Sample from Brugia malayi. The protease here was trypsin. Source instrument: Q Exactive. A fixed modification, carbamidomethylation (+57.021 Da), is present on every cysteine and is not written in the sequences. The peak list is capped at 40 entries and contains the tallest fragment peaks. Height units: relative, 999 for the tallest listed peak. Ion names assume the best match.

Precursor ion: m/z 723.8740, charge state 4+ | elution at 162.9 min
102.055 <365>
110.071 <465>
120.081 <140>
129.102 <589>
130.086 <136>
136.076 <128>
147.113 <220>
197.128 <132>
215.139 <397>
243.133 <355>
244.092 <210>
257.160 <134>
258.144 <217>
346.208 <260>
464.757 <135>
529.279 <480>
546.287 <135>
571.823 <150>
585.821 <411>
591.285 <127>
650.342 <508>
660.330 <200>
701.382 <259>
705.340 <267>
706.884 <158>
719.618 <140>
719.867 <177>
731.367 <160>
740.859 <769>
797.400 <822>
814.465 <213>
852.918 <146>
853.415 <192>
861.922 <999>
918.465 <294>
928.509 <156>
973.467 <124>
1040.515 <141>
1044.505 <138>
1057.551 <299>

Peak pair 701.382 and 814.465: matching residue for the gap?
Peak-to-peak difference 113.083; matches leucine or isoleucine (L/I), residue mass 113.084.

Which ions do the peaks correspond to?
102.055 (immonium E); 110.071 (immonium H); 129.102 (b2++); 130.086 (y1-NH3); 147.113 (y1); 215.139 (internal LE-CO); 243.133 (internal LE); 244.092 (internal NE); 257.160 (y2-H2O); 258.144 (y2-NH3); 346.208 (y3); 464.757 (b8++); 529.279 (b9++); 546.287 (y5); 585.821 (b10++); 591.285 (y11++); 650.342 (b11++); 660.330 (y6); 701.382 (b6); 705.340 (y13++); 706.884 (b12++); 719.618 (p-NH3++++); 719.867 (p-NH3++++ isotope); 731.367 (y7); 740.859 (y14++); 797.400 (y15++); 814.465 (b7); 852.918 (y16-H2O++); 853.415 (y16-NH3++); 861.922 (y16++); 918.465 (y17++); 928.509 (b8); 973.467 (y9); 1040.515 (b9-NH3); 1044.505 (y10); 1057.551 (b9)

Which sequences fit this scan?
KKLESDINELEIALDHANQANAEAQK [0.99]

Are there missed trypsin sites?
2 missed, following K1 and K2.

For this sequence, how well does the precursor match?
Theoretical m/z 723.8729; mass error +1.5 ppm.